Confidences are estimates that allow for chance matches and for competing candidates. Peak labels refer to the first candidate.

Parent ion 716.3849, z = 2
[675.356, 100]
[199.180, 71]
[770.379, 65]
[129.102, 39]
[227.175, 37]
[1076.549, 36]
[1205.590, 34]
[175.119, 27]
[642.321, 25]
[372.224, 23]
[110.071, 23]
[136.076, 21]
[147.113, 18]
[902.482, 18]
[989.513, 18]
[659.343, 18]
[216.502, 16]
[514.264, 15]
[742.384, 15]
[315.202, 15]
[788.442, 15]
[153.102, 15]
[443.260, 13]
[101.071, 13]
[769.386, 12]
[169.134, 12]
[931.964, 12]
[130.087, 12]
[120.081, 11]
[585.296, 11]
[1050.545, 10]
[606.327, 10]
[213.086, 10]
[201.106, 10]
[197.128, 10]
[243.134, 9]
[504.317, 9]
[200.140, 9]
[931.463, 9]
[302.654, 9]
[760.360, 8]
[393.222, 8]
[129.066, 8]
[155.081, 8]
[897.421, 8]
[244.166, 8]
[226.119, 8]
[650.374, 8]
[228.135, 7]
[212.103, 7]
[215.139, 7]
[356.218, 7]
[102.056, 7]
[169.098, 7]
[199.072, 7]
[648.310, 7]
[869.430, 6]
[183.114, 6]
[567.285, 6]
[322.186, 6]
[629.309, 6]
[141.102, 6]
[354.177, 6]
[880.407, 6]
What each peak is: 175.119 (y1) | 322.186 (y2) | 393.222 (y3) | 675.356 (y6) | 788.442 (y7) | 902.482 (y8) | 989.513 (y9) | 1076.549 (y10) | 1205.590 (y11) | 227.175 (b2) | 356.218 (b3) | 199.180 (a2) | 354.177 (int PNAA) | 102.056 (imm. E) | 120.081 (imm. F)
Proposed peptides: {"LLESSNLPNAAFR": "99%"}
Mods: none
Calculated monoisotopic mass: 1430.7518 Da
Error: +2.4 ppm
Bond coverage: 9 of 12
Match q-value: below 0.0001
From protein: Rho guanine nucleotide exchange factor 16 (EmuJ_000237400, A0A087W205)
Protein's organism: Echinococcus multilocularis
Observed mass: 1430.755 Da

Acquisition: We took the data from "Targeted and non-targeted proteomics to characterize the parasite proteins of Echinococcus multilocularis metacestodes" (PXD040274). The sample was taken from Echinococcus multilocularis. Experimental condition: material: metacestode vesicle tissue; method: nanoLC C18, Q Exactive, data-dependent label-free. Digested with trypsin. Note that fragmentation was by HCD.